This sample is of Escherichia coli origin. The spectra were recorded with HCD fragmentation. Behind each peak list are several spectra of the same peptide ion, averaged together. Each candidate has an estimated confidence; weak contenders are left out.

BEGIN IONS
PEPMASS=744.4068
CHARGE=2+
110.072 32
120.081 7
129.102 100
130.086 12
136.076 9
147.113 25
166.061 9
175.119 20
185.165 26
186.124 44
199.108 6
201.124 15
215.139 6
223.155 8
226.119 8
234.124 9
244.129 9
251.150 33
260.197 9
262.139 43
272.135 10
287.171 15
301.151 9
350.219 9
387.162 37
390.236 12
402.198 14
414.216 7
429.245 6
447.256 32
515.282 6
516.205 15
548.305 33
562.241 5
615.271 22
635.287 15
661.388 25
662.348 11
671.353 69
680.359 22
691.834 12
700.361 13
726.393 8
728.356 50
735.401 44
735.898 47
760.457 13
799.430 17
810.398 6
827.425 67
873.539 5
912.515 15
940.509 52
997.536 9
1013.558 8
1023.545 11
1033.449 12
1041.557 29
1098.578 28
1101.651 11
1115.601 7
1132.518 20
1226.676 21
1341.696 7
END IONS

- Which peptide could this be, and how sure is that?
  RDDEVIVLTGKDK
Confidence: 99%

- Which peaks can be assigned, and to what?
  [(129.102, "y1-H2O"), (130.086, "y1-NH3"), (147.113, "y1"), (186.124, "internal GK"), (215.139, "internal LT"), (244.129, "y2-H2O"), (262.139, "y2"), (272.135, "b2"), (287.171, "internal TGK"), (301.151, "internal GKD"), (387.162, "b3"), (390.236, "y3"), (402.198, "internal TGKD"), (414.216, "b7 2+"), (429.245, "y4-H2O"), (447.256, "y4"), (516.205, "b4"), (548.305, "y5"), (615.271, "b5"), (661.388, "y6"), (662.348, "b12-H2O 2+"), (671.353, "b12 2+"), (700.361, "a6"), (728.356, "b6"), (735.401, "prec-H2O 2+"), (735.898, "prec-NH3 2+"), (760.457, "y7"), (799.430, "a7"), (810.398, "b7-NH3"), (827.425, "b7"), (873.539, "y8"), (912.515, "a8"), (940.509, "b8"), (1013.558, "a9"), (1023.545, "b9-H2O"), (1041.557, "b9"), (1098.578, "b10"), (1101.651, "y10"), (1226.676, "b11"), (1341.696, "b12")]

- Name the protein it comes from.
  Large ribosomal subunit protein uL24 (rplX, P60624), residues 7 to 19.

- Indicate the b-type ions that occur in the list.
  b2, b3, b4, b5, b6, b7, b8, b9, b10, b11 and b12.